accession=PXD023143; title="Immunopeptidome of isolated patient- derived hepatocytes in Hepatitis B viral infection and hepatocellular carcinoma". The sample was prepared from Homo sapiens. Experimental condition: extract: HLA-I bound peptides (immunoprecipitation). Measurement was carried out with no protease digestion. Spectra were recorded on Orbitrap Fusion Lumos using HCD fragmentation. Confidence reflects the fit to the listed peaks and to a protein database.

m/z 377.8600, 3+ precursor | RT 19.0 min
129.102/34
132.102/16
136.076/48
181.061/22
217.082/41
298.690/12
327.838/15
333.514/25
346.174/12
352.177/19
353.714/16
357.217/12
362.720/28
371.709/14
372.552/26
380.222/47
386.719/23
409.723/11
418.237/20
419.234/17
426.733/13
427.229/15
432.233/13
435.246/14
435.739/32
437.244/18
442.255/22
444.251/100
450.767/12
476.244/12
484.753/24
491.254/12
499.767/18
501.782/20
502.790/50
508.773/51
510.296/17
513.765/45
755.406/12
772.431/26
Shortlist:
* DEQHRRKY (prob. 0.90)
Formula: C47H74N18O15 | Monoisotopic mass: 1130.5581 Da | Precursor error: +0.1 ppm | Matched intensity: 36% | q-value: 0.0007 | Source protein: Hydroxymethylglutaryl-CoA synthase, mitochondrial (HMGCS2, P54868) | Taxon: Homo sapiens | Order not fixed by the main ion series: H4-Y8
Annotated peaks: y5^2 380.222, y6^2 444.251, y7^2 508.773, y5-17^2 371.709, y6-17^2 435.739, y7-18^2 499.767, a2 217.082, immonium Y 136.076